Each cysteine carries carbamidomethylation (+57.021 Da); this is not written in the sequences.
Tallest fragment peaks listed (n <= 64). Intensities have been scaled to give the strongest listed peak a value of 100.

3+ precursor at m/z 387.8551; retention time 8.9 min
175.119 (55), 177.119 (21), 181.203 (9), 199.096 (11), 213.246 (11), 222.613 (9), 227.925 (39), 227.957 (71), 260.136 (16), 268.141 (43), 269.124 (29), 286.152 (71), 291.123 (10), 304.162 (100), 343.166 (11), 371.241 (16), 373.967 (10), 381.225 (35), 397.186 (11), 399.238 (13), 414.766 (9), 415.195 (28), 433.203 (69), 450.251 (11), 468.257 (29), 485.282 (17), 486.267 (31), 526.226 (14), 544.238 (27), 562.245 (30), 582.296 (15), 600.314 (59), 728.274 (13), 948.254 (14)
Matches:
#1 ERISNEEER (99%)
Modifications: none; Molecular formula: C45H76N16O20; Explained intensity: 68%; Cleavages seen: 7 of 8; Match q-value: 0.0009; Precursor neutral mass: 1160.543 Da
Matched peaks:
- y1, 175.119
- b2-H2O, 268.141
- b2-NH3, 269.124
- b2, 286.152
- y2, 304.162
- a3, 371.241
- b3-H2O, 381.225
- b3, 399.238
- y3-H2O, 415.195
- y3, 433.203
- b4-H2O, 468.257
- b4, 486.267
- y4-H2O, 544.238
- y4, 562.245
- b5-H2O, 582.296
- b5, 600.314

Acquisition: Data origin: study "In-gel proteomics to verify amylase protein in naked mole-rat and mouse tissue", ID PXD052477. The study covers Mus musculus and Heterocephalus glaber. Experimental condition: extract: in-gel tryptic digest. Proteins were subjected to digestion with trypsin. Run on Orbitrap Exploris 480, fragmented with HCD.